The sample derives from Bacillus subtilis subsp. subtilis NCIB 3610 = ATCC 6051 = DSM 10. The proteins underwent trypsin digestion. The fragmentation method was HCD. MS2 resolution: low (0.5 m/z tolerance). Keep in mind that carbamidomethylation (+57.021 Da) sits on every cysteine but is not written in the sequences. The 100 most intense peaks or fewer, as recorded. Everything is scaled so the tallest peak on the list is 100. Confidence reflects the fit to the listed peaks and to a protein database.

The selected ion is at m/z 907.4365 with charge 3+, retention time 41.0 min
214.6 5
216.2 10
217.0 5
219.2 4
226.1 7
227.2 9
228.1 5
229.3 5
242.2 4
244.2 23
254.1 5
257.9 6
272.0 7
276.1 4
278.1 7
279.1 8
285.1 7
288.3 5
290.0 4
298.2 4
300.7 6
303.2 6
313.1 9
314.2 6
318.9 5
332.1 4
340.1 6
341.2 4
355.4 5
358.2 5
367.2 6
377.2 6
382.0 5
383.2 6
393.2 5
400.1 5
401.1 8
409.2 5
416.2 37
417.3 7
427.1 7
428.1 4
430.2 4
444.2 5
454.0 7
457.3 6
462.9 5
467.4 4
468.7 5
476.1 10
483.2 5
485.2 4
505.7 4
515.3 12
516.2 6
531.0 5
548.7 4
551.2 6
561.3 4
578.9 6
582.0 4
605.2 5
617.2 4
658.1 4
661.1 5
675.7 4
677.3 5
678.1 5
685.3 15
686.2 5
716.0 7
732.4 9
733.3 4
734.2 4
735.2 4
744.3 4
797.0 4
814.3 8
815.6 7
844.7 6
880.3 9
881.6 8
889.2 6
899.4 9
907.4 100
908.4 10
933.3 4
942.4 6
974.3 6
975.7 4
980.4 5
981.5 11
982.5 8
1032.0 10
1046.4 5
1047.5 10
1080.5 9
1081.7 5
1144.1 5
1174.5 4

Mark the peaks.
- b2-H2O, 226.1
- b2, 244.2
- b4-H2O, 400.1
- y4, 416.2
- y4 13C, 417.3
- y5, 515.3
- y7, 685.3
- y7 13C, 686.2
- y8, 814.3
- y16(2+), 844.7
- y9, 942.4
- y18(2+), 974.3

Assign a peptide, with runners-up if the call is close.
NESSQLDCVGFNKGELQEGIVPGSR
P(correct): 99%
Competing matches: none in contention

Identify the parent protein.
Single-stranded-DNA-specific exonuclease RecJ (recJ, O32044), residues 511 to 535.

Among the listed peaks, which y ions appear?
y4, y5, y7, y8, y9, y16 and y18.

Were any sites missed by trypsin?
Missed after K13; count 1.